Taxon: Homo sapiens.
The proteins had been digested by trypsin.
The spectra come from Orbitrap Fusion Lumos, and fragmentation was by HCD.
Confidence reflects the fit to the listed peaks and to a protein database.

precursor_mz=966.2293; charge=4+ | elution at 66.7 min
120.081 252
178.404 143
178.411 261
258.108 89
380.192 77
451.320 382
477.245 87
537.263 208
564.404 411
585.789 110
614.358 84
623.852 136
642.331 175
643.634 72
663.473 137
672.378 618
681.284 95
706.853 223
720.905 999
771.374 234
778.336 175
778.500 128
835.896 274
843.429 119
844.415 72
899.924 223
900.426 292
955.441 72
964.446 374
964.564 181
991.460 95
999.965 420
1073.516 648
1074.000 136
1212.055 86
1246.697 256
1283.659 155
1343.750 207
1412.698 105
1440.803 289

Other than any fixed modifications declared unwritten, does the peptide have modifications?
Yes, the following: a TMTpro tag on the N-terminus and a TMTpro tag on K29.

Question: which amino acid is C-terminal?
Lysine, i.e. K.

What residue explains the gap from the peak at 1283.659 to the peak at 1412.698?
Measured gap 129.039 versus residue mass 129.043: a match to glutamate (E).

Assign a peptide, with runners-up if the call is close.
[TMTpro]-TAHNDTEPIEEEQEAFFEPPPGQGEDVLK[TMTpro] [99%]

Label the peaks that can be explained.
immonium F at 120.08 | internal EQ at 258.11 | internal PPGQ at 380.19 | y1 at 451.32 | internal PPPGQ at 477.25 | b7^2 at 537.26 | y2 at 564.40 | b8^2 at 585.79 | b3 at 614.36 | y9^2 at 623.85 | b9^2 at 642.33 | y3 at 663.47 | y10^2 at 672.38 | b10^2 at 706.85 | y11^2 at 720.91 | b11^2 at 771.37 | y4 at 778.50 | b12^2 at 835.90 | b5 at 843.43 | b13^2 at 899.92 | b13^2 iso1 at 900.43 | b14-H2O^2 at 955.44 | b14^2 at 964.45 | y6 at 964.56 | b15-NH3^2 at 991.46 | b15^2 at 999.97 | b7 at 1073.52 | y9 at 1246.70 | b9 at 1283.66 | y10 at 1343.75 | b10 at 1412.70 | y11 at 1440.80